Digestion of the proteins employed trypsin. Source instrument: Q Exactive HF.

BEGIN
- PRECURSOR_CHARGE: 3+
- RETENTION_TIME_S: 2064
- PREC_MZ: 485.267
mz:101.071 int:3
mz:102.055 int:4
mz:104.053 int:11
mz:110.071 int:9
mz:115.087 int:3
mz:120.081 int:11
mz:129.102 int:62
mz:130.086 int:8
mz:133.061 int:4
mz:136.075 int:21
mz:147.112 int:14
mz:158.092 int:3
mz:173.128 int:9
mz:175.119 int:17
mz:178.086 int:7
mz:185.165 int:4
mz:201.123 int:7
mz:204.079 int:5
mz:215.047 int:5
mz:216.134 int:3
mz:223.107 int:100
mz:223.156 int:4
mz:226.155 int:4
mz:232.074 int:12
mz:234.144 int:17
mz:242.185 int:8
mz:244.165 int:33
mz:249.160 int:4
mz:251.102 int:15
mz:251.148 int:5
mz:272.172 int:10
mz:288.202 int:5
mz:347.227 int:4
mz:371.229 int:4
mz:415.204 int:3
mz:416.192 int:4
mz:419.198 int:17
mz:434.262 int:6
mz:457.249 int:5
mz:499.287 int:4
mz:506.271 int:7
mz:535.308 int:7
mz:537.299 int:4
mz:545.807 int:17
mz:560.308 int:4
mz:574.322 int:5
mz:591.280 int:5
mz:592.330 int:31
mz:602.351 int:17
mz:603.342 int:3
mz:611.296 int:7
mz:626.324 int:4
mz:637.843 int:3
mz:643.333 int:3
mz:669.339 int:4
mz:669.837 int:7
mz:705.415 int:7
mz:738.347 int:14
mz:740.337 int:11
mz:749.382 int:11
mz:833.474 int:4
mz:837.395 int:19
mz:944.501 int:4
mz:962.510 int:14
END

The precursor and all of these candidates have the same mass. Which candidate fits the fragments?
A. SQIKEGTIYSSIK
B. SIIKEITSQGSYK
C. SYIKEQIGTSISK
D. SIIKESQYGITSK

Best fit: C

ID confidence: 0.99
Assigned peaks: a2 at 223.107 | y1-H2O at 129.102 | y6 at 592.330 | immonium Y at 136.075 | y2 at 234.144 | y10²⁺ at 545.807 | y11²⁺ at 602.351 | b2 at 251.102 | y9 at 962.510 | y1 at 147.112 | b6 at 749.382 | int SI-CO at 173.128 | int IK at 242.185 | y1-NH3 at 130.086 | int SI at 201.123 | y5 at 535.308 | y7 at 705.415 | y4 at 434.262 | y6-H2O at 574.322 | y9-H2O at 944.501 | y3 at 347.227 | y8 at 833.474 | immonium E at 102.055 | y10-NH3²⁺ at 537.299 | int IKE at 371.229 | int IKEQ at 499.287 | y2-H2O at 216.134 | immonium Q at 101.071